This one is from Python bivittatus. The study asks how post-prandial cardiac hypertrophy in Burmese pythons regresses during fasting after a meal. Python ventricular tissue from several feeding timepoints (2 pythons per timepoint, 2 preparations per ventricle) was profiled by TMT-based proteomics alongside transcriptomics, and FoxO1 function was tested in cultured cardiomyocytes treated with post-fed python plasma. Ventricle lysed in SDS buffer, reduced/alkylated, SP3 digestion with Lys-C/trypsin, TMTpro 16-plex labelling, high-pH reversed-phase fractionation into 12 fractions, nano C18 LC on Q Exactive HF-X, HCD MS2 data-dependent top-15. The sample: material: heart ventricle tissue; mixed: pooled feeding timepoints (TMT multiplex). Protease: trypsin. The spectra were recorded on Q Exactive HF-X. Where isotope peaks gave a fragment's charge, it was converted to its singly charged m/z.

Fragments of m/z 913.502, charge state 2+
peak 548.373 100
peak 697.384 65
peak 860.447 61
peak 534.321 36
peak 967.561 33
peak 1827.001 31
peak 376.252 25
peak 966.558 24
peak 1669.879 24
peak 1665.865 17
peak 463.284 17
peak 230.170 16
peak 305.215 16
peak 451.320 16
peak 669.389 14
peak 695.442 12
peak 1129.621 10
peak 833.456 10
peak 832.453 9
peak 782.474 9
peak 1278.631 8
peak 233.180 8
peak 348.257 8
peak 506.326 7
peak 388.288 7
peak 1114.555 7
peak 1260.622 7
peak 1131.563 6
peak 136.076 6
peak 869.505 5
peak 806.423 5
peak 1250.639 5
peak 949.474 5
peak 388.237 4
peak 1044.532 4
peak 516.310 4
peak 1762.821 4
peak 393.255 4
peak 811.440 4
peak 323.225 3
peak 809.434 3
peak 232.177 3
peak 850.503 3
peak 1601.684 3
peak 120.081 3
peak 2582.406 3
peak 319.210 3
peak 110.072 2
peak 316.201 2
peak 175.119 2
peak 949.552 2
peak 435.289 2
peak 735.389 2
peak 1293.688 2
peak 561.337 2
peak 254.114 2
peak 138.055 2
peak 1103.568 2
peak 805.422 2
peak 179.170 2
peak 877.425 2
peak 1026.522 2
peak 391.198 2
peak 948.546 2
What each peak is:
- 451.320: y1
- 548.373: y2
- 695.442: y3
- 782.474: y4
- 869.505: y5
- 966.558: y6
- 1129.621: y7
- 376.252: b1
- 463.284: b2
- 534.321: b3
- 697.384: b4
- 860.447: b5
- 1044.532: b7
- 1131.563: b8
- 1278.631: b9
- 948.546: y6-H2O
- 516.310: b3-H2O
- 1026.522: b7-H2O
- 1260.622: b9-H2O
- 348.257: a1
- 435.289: a2
- 506.326: a3
- 669.389: a4
- 832.453: a5
- 1103.568: a8
- 1250.639: a9
- 120.081: imm F
- 136.076: imm Y
- 305.215: whole tag
Putative IDs:
* [TMTpro]-ASAYYPSSFPK[TMTpro]	99%
Explained intensity: 68%
Bond coverage: 10 of 10
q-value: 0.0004
Protein match: Transmembrane protein 119 (TMEM119, A0A9F2R5U4)
Protein's organism: Python bivittatus
Neutral mass: 1824.989 Da